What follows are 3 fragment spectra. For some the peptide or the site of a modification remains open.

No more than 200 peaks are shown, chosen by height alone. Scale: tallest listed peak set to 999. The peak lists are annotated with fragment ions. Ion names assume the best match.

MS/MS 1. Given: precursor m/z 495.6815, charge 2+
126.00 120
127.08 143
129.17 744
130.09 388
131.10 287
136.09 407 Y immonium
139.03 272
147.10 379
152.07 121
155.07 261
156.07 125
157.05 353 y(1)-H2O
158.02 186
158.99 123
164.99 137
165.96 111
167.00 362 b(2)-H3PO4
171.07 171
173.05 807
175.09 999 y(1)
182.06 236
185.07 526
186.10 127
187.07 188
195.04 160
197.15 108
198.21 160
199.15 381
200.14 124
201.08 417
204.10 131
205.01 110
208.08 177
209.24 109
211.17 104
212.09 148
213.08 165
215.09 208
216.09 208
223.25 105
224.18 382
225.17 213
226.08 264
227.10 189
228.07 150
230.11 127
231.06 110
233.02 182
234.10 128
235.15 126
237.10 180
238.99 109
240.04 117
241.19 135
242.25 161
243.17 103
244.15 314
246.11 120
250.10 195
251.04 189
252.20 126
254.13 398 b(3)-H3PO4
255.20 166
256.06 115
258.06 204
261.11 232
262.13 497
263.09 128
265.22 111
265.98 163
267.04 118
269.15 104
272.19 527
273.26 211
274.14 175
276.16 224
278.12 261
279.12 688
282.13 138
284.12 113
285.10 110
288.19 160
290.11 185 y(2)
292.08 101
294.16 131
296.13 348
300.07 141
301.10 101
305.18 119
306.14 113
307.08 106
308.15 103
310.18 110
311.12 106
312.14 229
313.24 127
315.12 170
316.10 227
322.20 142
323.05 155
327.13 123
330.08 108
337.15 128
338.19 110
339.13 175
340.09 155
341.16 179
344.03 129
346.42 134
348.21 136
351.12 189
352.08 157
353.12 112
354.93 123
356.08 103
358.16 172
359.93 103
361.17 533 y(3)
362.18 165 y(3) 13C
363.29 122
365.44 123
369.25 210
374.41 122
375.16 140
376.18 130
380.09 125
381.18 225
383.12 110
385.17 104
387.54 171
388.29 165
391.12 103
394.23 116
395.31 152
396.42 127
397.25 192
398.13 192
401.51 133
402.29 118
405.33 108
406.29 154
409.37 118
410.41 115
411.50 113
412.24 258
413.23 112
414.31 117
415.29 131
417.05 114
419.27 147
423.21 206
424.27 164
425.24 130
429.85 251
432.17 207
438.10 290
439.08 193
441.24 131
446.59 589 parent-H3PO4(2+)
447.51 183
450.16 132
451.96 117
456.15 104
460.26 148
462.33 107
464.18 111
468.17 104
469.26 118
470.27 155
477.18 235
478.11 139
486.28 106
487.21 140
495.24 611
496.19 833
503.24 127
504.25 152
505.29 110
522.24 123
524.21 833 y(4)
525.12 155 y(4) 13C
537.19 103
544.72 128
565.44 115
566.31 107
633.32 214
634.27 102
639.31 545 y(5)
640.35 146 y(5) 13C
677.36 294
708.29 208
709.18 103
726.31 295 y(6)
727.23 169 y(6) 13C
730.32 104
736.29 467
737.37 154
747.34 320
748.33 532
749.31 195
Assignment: S(+79.97)PSDYADR, fairly confident
Matched intensity: 15%; Neutral mass: 989.348 Da

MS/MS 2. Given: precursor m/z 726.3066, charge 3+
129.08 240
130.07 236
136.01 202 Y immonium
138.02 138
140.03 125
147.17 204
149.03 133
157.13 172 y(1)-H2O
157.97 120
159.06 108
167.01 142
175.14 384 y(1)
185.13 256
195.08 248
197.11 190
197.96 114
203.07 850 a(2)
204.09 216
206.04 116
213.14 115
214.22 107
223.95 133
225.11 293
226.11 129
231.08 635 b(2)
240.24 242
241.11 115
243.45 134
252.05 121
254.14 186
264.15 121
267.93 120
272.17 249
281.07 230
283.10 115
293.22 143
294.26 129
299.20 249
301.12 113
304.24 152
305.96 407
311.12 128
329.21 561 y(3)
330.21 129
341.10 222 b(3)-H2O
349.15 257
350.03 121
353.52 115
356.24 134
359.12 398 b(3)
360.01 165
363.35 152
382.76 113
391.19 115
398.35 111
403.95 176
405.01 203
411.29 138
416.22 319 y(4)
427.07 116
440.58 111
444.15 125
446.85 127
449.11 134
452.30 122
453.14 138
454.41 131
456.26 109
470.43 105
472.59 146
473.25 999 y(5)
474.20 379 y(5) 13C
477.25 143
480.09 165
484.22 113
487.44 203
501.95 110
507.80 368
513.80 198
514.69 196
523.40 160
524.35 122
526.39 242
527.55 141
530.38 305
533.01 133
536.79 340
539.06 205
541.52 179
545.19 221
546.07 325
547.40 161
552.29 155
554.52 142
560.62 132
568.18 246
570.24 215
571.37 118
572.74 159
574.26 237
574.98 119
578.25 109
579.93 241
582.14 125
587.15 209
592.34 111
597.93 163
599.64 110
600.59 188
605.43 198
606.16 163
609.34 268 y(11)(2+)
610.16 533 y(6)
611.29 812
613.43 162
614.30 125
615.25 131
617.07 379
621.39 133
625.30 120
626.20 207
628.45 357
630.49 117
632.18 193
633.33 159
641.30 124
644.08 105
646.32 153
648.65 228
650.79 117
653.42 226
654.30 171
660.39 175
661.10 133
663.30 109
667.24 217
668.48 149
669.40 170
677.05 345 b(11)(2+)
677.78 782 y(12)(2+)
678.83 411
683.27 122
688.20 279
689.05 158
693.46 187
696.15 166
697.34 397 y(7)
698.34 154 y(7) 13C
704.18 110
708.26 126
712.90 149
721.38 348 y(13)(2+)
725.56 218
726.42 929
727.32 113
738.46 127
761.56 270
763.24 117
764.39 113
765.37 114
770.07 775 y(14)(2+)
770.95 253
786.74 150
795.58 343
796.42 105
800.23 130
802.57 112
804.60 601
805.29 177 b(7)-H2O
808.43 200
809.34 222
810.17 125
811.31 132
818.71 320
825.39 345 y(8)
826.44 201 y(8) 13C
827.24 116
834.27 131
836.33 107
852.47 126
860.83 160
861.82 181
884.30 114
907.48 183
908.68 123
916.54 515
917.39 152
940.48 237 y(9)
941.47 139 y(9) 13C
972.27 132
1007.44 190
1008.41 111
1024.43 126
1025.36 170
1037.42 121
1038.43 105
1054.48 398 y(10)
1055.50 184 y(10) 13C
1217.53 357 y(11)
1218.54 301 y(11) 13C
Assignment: TEQLS(+79.97)PSHYNDQSHGSPGR, confident
Matched intensity: 26%; Neutral mass: 2175.898 Da

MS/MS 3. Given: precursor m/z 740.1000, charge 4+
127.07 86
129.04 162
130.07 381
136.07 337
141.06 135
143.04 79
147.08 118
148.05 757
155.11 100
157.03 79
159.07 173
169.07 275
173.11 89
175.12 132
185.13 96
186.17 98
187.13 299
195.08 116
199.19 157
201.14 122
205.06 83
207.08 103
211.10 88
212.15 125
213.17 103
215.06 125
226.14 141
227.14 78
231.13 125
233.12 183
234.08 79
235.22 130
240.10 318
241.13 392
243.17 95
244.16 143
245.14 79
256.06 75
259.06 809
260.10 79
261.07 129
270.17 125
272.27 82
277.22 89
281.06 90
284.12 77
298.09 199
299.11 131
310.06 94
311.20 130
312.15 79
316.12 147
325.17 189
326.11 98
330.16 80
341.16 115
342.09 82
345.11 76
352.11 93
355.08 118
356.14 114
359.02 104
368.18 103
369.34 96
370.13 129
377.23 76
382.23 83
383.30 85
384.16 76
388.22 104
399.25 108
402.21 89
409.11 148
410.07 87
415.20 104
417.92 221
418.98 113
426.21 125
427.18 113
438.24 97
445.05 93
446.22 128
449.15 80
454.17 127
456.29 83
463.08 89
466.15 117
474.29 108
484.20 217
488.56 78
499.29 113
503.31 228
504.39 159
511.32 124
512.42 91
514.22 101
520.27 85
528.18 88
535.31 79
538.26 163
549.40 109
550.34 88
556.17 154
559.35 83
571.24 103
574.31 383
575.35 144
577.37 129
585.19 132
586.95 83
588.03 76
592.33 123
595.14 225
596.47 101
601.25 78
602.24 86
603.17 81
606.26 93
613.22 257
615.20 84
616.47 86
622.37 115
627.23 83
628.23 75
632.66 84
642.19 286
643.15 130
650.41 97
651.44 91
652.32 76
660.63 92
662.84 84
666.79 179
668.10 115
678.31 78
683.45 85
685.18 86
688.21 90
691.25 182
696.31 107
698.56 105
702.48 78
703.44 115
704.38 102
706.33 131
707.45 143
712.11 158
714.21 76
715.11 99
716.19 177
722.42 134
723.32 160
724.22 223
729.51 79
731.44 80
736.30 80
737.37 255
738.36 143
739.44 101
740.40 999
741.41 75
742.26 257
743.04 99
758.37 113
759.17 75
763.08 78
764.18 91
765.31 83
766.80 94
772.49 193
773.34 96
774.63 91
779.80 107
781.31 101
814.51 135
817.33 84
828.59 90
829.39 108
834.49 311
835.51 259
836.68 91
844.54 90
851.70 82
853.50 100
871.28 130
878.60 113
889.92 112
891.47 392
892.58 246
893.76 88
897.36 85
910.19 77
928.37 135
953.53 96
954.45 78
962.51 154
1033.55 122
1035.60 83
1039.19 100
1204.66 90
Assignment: no reliable match
Neutral mass: 2956.371 Da

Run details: Derived from Mus musculus. The peptides were measured on Orbitrap Fusion Lumos. Low-resolution MS/MS; allow 0.5 m/z on fragment masses.